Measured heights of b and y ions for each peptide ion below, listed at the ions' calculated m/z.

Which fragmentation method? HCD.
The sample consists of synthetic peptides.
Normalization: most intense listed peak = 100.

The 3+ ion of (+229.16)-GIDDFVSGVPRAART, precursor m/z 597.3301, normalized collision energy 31
120.066[2] y1+
276.167[1] y2+
287.192[7] b1+
336.201[14] y6++
347.204[2] y3+
385.735[3] y7++
400.276[6] b2+
414.246[7] y8++
418.241[6] y4+
457.762[6] y9++
507.296[4] y10++
515.303[32] b3+
580.830[100] y11++
630.330[71] b4+
638.344[30] y12++
671.395[3] y6+
686.875[3] b11++
695.857[4] y13++
752.399[3] y14++
757.912[3] b13++
777.398[35] b5+
876.466[6] b6+
914.517[2] y9+
963.498[2] b7+
1020.520[12] b8+
1119.588[3] b9+

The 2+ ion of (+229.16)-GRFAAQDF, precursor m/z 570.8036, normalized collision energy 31
166.086[7] y1+
281.113[7] y2+
331.203[2] b4++
366.721[4] b5++
430.751[16] b6++
443.293[1] b2+
488.264[100] b7++
661.398[1] b4+
732.435[3] b5+
860.494[2] b6+

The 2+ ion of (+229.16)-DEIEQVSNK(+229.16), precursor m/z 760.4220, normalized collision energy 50
345.197[100] b1+
376.276[18] y1+
474.240[96] b2+
490.319[7] y2+
577.351[10] y3+
587.324[23] b3+
588.327[4] y8++
676.419[3] y4+
716.366[24] b4+
844.425[11] b5+
943.493[1] b6+

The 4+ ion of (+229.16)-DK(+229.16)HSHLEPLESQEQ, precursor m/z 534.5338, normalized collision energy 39
147.076[37] y1+
276.119[2] y2+
345.197[7] b1+
351.731[1] b2++
355.206[16] b5+++
392.901[9] b6+++
420.261[9] b3++
435.915[42] b7+++
463.777[15] b4++
468.266[63] b8+++
505.961[5] b9+++
532.306[65] b5++
548.975[7] b10+++
577.986[2] b11+++
588.848[31] b6++
653.369[100] b7++
701.896[9] b8++
758.438[6] b9++
822.959[4] b10++
839.514[2] b3+
866.475[1] b11++
926.546[2] b4+

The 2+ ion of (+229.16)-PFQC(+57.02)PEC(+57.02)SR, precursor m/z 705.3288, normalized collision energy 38
175.119[100] y1+
262.151[31] y2+
422.182[58] y3+
474.291[39] b2+
602.350[89] b3+
648.277[53] y5+
762.381[83] b4+
808.308[52] y6+
936.366[19] y7+
988.476[38] b6+
1083.435[26] y8+
1148.507[12] b7+
1235.539[20] b8+

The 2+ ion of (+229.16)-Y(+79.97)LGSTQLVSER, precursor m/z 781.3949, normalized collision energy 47
175.119[100] y1+
304.162[12] y2+
391.194[22] y3+
473.200[57] b1+
490.262[12] y4+
545.299[2] y10++
586.284[19] b2+
603.346[7] y5+
643.305[38] b3+
730.337[12] b4+
731.405[4] y6+
831.385[4] b5+
832.452[3] y7+
919.484[3] y8+
959.444[9] b6+
976.506[6] y9+
1072.528[3] b7+
1089.590[4] y10+

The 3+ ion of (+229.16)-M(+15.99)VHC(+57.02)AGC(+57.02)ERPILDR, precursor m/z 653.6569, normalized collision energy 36
175.119[100] y1+
290.146[4] y2+
307.170[3] b3++
377.206[7] b1+
385.238[14] y6++
387.185[4] b4++
403.230[3] y3+
422.704[3] b5++
449.759[2] y7++
451.215[2] b6++
476.274[4] b2+
558.285[3] y9++
593.803[9] y10++
613.367[33] y5+
673.819[10] y11++
742.348[14] y12++
791.883[18] y13++
892.926[11] b13++
901.422[6] b6+
1190.495[2] b8+

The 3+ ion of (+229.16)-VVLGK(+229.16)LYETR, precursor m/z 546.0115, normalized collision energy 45
175.119[64] y1+
203.108[1] y3++
276.167[100] y2+
329.239[58] b1+
405.209[5] y3+
428.307[45] b2+
478.339[56] b5++
534.881[22] b6++
541.391[17] b3+
548.322[5] y7++
568.273[10] y4+
598.413[12] b4+
604.864[8] y8++
654.398[12] y9++
680.934[6] b8++
731.458[3] b9++
1038.615[2] y6+
1095.636[9] y7+
1208.720[7] y8+
1307.788[9] y9+